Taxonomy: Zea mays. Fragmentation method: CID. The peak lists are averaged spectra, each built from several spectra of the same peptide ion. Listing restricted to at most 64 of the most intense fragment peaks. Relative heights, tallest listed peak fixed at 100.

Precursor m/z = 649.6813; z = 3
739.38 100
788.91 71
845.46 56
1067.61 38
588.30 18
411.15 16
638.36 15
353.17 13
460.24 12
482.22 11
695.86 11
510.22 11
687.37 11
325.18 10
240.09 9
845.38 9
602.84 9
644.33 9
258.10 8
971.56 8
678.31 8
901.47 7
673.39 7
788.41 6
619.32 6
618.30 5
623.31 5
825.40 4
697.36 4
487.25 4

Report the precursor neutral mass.
Computed: 1946.022 Da. Method: (m/z − 1.00728) × 3.

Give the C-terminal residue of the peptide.
Arginine, i.e. R.

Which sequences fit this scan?
EQLVSDAHPGLLVQAVDR (almost certain)

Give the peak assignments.
b_2-H2O: 240.09
b_2: 258.10
b_3-H2O: 353.17
internal-SDAH: 411.15
y_4: 460.24
y_5: 588.30
y_11(2+): 602.84
y_12(2+): 638.36
y_6: 687.37
y_13(2+): 695.86
y_14(2+): 739.38
y_15(2+): 788.91
y_16(2+): 845.46
y_10: 1067.61

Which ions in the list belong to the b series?
b2.

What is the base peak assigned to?
mz=739.38; ion=y_14(2+); description=the last 14 residues (SDAHPGLLVQAVDR), charge 2+

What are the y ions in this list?
y4, y5, y6, y10, y11, y12, y13, y14, y15 and y16.

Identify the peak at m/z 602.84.
You are looking at y_11(2+) at m/z 602.84, which corresponds to the last 11 residues (HPGLLVQAVDR), charge 2+.